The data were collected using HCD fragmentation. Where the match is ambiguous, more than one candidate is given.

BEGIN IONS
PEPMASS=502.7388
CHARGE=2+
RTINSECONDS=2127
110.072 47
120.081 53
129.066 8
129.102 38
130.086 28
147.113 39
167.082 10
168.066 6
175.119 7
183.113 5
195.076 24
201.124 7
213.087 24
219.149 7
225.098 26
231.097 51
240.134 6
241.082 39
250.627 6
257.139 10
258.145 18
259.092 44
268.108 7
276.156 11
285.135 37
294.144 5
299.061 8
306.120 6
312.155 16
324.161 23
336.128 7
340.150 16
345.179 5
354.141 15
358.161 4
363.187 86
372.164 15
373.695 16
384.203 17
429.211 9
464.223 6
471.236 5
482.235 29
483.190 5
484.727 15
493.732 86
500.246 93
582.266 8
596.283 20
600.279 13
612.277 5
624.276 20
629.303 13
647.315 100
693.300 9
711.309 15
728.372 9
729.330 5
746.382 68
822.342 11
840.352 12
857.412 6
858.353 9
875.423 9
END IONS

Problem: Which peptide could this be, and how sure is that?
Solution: EEVFHSEK
Chance of being right: 0.99

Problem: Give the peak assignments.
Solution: [(110.07, "imm H"), (120.08, "imm F"), (129.10, "y1-H2O"), (130.09, "y1-NH3"), (147.11, "y1"), (225.10, "internal HS"), (231.10, "a2"), (241.08, "b2-H2O"), (250.63, "y4^2+"), (257.14, "internal FH-CO"), (258.15, "y2-H2O"), (259.09, "b2"), (276.16, "y2"), (285.14, "internal FH"), (324.16, "y5^2+"), (336.13, "internal HSE-H2O"), (340.15, "b3-H2O"), (345.18, "y3-H2O"), (354.14, "internal HSE"), (358.16, "b3"), (363.19, "y3"), (372.16, "internal FHS"), (373.70, "y6^2+"), (384.20, "internal VFH"), (429.21, "y7-H2O^2+"), (471.24, "internal VFHS"), (482.24, "y4-H2O"), (493.73, "prec-H2O^2+"), (500.25, "y4"), (624.28, "b5-H2O"), (629.30, "y5-H2O"), (647.32, "y5"), (711.31, "b6-H2O"), (728.37, "y6-H2O"), (746.38, "y6"), (840.35, "b7-H2O"), (857.41, "y7-H2O"), (875.42, "y7")]